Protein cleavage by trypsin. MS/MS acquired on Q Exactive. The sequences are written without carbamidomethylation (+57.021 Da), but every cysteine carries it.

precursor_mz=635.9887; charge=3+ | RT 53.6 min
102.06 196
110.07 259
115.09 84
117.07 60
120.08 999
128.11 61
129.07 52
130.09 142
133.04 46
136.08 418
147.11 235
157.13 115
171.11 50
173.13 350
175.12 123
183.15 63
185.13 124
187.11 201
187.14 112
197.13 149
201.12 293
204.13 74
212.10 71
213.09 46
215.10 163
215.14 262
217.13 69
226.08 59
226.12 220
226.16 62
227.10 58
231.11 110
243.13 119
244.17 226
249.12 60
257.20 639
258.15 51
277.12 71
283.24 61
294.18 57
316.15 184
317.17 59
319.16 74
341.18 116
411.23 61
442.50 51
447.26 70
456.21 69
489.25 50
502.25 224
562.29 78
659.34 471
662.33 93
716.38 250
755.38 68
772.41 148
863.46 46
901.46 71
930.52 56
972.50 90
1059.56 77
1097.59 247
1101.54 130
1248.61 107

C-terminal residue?
K, that is, lysine.

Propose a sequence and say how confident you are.
GSVTVDVFEAELPDKDGK
Confidence: 0.99
Close rivals: n/a

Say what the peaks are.
102.06: imm. E, 117.07: a2, 120.08: imm. F, 130.09: y1-NH3, 147.11: y1, 187.11: y2-NH3, 204.13: y2, 226.12: b3-H2O, 316.15: internal-TVD, 319.16: y3, 341.18: internal-PDK, 411.23: internal-AELP, 447.26: y4, 456.21: internal-PDKD, 562.29: y5, 659.34: y6, 772.41: y7, 901.46: y8, 972.50: y9, 1101.54: y10, 1248.61: y11

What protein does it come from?
histidine kinase (TPHV1_170041, A0A0B7GWF6, Treponema phagedenis), residues 266 to 283; number of other genes with the same peptide: 1.